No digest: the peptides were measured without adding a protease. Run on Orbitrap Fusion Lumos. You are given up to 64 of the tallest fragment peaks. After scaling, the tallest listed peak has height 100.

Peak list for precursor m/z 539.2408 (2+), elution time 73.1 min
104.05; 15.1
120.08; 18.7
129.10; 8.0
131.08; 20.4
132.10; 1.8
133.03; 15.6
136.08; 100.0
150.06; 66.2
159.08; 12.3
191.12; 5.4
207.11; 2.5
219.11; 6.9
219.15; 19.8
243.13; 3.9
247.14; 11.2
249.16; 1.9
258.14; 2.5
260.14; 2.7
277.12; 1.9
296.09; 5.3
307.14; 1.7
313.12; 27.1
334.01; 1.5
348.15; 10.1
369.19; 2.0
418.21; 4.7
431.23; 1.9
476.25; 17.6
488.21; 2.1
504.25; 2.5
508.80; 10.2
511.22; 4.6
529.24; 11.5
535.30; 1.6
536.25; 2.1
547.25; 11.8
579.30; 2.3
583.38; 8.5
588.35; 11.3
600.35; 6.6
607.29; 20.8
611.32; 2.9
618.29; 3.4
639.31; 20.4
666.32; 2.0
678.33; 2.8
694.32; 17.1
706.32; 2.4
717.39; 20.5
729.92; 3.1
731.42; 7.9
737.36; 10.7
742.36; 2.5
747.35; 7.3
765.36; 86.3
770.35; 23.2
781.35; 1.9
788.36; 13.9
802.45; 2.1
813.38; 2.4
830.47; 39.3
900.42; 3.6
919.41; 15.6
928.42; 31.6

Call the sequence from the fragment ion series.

Taking the precursor at m/z 539.2408 with its charge of 2+, we get a neutral mass of 1076.467 Da.

The y series is read from the C-terminus and starts from water plus a proton (19.018):
y1 150.06: +131.04 = M
y2 313.12: +163.06 = Y
y 788.36: +475.24 = residues not identified by this step
y 919.41: +131.05 = M
What is left from the last y ion to MH+: 158.06 = a mass that would fit A + S, or G + T

In the b series, reading runs from the N-terminus and begins at a proton (1.007):
b2 159.08: +158.07 = a mass that would fit A + S, or G + T
b4 418.21: +259.13 = a mass that would fit C + R, or K + M
b5 547.25: +129.04 = E
b6 694.32: +147.07 = F
b7 765.36: +71.04 = A
b8 928.42: +163.06 = Y
From the last b ion up to MH+ less water: 131.04 = M

Given the precursor mass, the b ion at 418.21 and the y ion at 788.36 break bonds that are 128.09 apart: K

So far the sequence reads [gap 158.07]MKEFAYM, with masses in place of the unread parts.

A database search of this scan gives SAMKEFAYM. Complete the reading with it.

Gap 158.07 -> SA (158.069)
The peptide's calculated mass is 1076.467 Da.

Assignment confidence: very high
Peaks accounted for: 104.05 -> immonium M | 120.08 -> immonium F | 131.08 -> a2 | 136.08 -> immonium Y | 150.06 -> y1 | 159.08 -> b2 | 191.12 -> int FA-28 | 219.11 -> int FA | 258.14 -> int KE | 260.14 -> int MK | 277.12 -> int EF | 313.12 -> y2 | 348.15 -> int EFA | 418.21 -> b4 | 476.25 -> int KEFA | 511.22 -> int EFAY | 529.24 -> b5-18 | 536.25 -> int MKEF | 547.25 -> b5 | 666.32 -> a6 | 694.32 -> b6 | 737.36 -> a7 | 747.35 -> b7-18 | 765.36 -> b7 | 770.35 -> y6-18 | 788.36 -> y6 | 900.42 -> a8 | 919.41 -> y7 | 928.42 -> b8